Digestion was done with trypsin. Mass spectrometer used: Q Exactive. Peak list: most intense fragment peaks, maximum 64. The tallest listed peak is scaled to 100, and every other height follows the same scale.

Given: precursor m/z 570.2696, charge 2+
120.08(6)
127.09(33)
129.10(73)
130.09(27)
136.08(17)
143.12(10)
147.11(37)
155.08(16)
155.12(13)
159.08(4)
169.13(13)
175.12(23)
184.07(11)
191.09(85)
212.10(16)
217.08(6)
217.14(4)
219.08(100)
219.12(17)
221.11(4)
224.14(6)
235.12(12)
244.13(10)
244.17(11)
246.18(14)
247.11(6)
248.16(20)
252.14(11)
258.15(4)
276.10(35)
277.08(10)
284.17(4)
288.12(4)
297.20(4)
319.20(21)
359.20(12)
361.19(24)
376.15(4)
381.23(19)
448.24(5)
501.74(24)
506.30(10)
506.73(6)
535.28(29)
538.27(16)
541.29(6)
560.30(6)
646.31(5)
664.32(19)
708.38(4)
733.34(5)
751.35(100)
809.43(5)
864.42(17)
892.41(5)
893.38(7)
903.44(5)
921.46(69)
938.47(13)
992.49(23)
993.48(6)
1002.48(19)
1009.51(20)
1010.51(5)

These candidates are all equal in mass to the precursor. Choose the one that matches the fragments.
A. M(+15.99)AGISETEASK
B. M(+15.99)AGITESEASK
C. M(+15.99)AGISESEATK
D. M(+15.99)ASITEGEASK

The answer is C. In terms of matched b and y ions, the counts are 9 for A, 7 for B, 11 for C and 4 for D.

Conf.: very strong, 99%
Ion assignments:
147.11  y1
248.16  y2
319.20  y3
448.24  y4
535.28  y5
664.32  y6
751.35  y7
921.46  y9
992.49  y10
219.08  b2
276.10  b3
129.10  y1-H2O
130.09  y1-NH3
646.31  y6-H2O
733.34  y7-H2O
903.44  y9-H2O
155.08  b2-CH4SO
212.10  b3-CH4SO
191.09  a2
538.27  prec-CH4SO²⁺
217.08  int. SE
258.15  int. GIS
288.12  int. SEA